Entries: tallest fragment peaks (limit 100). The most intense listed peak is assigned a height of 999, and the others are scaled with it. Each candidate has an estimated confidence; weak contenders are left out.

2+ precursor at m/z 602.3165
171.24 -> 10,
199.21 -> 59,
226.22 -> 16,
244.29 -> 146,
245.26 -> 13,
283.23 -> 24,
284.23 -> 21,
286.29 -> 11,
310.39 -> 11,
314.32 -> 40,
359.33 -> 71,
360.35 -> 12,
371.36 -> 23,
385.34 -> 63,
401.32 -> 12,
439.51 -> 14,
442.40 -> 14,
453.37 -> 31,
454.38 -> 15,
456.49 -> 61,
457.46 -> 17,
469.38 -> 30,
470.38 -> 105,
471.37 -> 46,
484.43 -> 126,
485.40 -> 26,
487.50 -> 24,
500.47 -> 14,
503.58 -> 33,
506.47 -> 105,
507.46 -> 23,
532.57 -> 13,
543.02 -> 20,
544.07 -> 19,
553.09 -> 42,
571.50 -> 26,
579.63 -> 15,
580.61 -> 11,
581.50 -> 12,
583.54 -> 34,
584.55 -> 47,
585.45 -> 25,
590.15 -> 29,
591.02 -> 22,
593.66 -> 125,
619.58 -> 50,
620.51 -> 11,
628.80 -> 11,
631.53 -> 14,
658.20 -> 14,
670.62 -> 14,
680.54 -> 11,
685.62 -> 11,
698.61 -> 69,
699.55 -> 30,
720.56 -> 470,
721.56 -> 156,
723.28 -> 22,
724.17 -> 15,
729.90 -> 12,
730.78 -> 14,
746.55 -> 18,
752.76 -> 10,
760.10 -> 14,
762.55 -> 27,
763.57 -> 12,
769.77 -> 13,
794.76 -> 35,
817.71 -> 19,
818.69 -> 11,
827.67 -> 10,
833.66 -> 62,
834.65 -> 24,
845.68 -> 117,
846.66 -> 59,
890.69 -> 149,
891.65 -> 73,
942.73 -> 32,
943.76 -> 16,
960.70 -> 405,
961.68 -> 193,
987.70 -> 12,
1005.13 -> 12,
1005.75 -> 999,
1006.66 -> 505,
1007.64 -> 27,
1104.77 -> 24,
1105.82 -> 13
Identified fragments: 244.29 y2+ | 359.33 y3+ | 506.47 y4+ | 720.56 y6+ | 833.66 y7+ | 890.69 y8+ | 1005.75 y9+ | 503.58 y9++ | 1104.77 y10+ | 553.09 y10++ | 199.21 b2+ | 314.32 b3+ | 371.36 b4+ | 484.43 b5+ | 698.61 b7+ | 845.68 b8+ | 960.70 b9+ | 942.73 b9-H2O+ | 456.49 a5+ | 571.50 a6+ | 593.66 precursor-H2O++ | 360.35 y3+ M+1 | 485.40 b5+ M+1 | 507.46 y4+ M+1 | 699.55 b7+ M+1 | 721.56 y6+ M+1 | 834.65 y7+ M+1 | 846.66 b8+ M+1 | 891.65 y8+ M+1 | 943.76 b9-H2O+ M+1 | 961.68 b9+ M+1 | 1006.66 y9+ M+1 | 1105.82 y10+ M+1
Peptide matches: {"VVDGIDVFDPK": "99%"}
Modified residues: none | Molecular formula: C55H86N12O18 | Precursor error: +0.1 ppm | Intensity explained: 79% | Bond coverage: 8 of 10 | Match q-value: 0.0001 | Protein: Sucrose synthase (SUS, D8S781) | Organism: Selaginella moellendorffii | Observed mass: 1202.618 Da

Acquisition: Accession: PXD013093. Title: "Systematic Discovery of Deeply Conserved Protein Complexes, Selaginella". The sample analysed here came from Selaginella moellendorffii. Proteins were cut into peptides with trypsin. Data were collected on Orbitrap Fusion Lumos. Expect fragment mass errors of up to 0.5 m/z.